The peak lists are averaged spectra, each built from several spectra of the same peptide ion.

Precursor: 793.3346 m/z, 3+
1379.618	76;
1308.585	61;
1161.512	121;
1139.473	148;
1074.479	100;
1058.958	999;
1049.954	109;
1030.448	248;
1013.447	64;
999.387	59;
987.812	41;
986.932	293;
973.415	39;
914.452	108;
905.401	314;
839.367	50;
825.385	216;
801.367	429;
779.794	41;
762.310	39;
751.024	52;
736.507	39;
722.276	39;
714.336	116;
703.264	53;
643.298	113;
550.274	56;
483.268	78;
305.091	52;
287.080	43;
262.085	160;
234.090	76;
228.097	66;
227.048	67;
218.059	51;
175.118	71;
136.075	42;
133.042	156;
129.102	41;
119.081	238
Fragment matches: 483.268 -> y5, 643.298 -> y6 +C[+57.0215], 714.336 -> y7 +A, 801.367 -> y8 +S, 914.452 -> y9 +I, 1074.479 -> y10 +C[+57.0215], 1161.512 -> y11 +S, 1308.585 -> y12 +F, 1379.618 -> y13 +A, 825.385 -> y16++ +GGR, 905.401 -> y17++ +C[+57.0215], 986.932 -> y18++ +Y, 1030.448 -> y19++ +S, 1058.958 -> y20++ +G, 262.085 -> b2 +TC[+57.0215], 1049.954 -> y20-H2O++, 234.090 -> a2, 218.059 -> C[+57.0215]G internal, 287.080 -> C[+57.0215]GS-H2O internal, 305.091 -> C[+57.0215]GS internal, 133.042 -> immonium C(cam), 136.075 -> immonium Y
Proposed peptide: TC[+57.0215]GSYC[+57.0215]GGRAFSC[+57.0215]ISAC[+57.0215]GPRPG, near certain
Calculated monoisotopic mass: 2376.9820 Da

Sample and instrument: The origin of the sample is Homo sapiens. Fragmentation technique: HCD.